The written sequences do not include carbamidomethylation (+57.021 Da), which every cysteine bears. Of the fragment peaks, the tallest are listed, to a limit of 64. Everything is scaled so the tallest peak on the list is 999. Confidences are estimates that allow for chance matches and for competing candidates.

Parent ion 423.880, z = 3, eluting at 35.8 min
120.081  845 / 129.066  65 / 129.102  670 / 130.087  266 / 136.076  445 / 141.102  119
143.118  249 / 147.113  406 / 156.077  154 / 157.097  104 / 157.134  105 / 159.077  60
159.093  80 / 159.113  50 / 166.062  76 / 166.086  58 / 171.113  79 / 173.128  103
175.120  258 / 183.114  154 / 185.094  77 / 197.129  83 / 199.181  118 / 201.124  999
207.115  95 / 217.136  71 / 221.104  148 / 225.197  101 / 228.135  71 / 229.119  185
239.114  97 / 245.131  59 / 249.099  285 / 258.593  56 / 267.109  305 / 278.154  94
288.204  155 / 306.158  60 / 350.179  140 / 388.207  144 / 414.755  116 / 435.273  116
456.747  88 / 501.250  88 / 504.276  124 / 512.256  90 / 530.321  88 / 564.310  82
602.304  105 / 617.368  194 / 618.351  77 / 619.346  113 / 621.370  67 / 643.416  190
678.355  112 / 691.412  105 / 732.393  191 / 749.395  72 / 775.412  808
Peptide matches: {"DLEHPNEFIR": "secure, 99%"}
PTMs: none
Formula: C56H84N16O18
Calculated mass: 1268.6149 Da
Explained intensity: 36%
Cleavages seen: 7 of 9
Peak annotations:
ion	m/z
imm F	120.081
y1	175.120
a2	201.124
b2	229.119
y2	288.204
y6²⁺	388.207
y3	435.273
y8-H2O²⁺	512.256
y4	564.310
y5	678.355
y6	775.412

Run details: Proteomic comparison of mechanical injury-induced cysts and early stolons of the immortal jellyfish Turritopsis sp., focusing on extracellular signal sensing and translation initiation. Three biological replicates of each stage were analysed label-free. Digestion was done with trypsin. MS/MS on LTQ Orbitrap, fragmentation by HCD.